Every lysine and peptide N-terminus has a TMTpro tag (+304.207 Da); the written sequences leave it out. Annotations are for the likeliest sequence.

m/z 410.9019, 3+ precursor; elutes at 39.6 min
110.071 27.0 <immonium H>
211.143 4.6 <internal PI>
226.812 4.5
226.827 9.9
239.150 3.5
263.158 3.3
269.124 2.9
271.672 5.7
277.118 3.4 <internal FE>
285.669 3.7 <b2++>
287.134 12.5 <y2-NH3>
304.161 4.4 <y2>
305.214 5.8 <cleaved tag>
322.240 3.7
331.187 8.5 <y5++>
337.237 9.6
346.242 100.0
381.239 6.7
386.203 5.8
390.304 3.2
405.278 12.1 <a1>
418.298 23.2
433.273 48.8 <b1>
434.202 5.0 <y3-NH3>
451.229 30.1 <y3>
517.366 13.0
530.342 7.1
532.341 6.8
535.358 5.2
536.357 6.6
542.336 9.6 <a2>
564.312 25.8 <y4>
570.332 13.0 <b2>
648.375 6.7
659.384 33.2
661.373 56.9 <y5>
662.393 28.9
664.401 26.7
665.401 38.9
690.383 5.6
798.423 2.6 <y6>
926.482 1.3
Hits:
* QHPIFER [0.99]
Modifications: only the fixed ones
Calculated monoisotopic mass: 1229.6841 Da
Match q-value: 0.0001
Neutral mass: 1229.684 Da
Stretches of unproven order: E6-R7

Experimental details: Digestion: trypsin. Measurements were performed with Orbitrap Fusion Lumos as the instrument.